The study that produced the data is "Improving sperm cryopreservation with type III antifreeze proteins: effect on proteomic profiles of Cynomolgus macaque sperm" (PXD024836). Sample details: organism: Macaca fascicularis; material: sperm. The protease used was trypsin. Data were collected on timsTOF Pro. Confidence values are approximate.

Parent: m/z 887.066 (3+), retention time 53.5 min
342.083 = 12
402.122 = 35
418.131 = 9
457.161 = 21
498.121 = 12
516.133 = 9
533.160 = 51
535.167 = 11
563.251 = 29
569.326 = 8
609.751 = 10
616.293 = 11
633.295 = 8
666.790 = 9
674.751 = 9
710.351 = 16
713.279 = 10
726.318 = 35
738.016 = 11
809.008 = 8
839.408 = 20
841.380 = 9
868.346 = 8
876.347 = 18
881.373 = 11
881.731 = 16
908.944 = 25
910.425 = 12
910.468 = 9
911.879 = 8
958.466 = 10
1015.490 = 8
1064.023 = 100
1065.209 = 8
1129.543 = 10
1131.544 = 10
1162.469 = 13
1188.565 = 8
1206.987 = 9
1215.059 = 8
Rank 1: DDGNMPDVPSHPQDPQGPSLEWLK [weak]
Measured neutral mass: 2658.176 Da
Peak identities: 402.122 = b(4); 516.133 = b(5)-17; 533.160 = b(5); 633.295 = int. PDVPSH; 881.373 = prec-17^3; 1015.490 = y(18)^2; 1064.023 = y(19)^2; 1129.543 = y(20)^2; 1215.059 = y(22)^2